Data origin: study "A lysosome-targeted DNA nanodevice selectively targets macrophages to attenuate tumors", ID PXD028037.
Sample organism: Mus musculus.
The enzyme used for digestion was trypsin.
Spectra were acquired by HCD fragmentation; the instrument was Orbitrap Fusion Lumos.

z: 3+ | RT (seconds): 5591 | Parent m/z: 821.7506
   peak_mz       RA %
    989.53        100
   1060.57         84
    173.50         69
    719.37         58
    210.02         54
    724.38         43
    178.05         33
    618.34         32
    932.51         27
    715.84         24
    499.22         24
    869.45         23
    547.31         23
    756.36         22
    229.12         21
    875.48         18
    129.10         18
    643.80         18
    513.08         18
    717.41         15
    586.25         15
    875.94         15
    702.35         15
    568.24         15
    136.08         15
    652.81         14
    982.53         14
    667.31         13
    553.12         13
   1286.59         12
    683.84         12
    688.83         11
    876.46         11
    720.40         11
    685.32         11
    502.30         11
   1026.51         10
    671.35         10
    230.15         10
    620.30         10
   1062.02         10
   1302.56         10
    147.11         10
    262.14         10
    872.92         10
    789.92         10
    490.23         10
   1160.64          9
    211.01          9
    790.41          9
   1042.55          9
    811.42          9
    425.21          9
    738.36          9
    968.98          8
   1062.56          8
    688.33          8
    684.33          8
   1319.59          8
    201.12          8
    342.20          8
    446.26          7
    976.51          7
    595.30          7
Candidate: TKFQDVPSAGGESVAGGGTVATALDK
Confidence in the match: confident, 99%
PTMs: none
Calculated mass: 2462.2289 Da
Precursor error: +0.4 ppm
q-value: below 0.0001
Species: Mus musculus
Interpreted peaks: 129.10 -> y1-H2O, 147.11 -> y1, 201.12 -> internal TV, 229.12 -> internal LD, 230.15 -> b2, 262.14 -> y2, 446.26 -> y4, 499.22 -> internal PSAGGE, 547.31 -> y5, 618.34 -> y6, 620.30 -> b5, 643.80 -> b13-H2O++, 652.81 -> b13++, 702.35 -> b14++, 717.41 -> y7, 719.37 -> b6, 875.48 -> y9, 932.51 -> y10, 989.53 -> y11, 1042.55 -> y12-H2O, 1060.57 -> y12, 1286.59 -> b13-H2O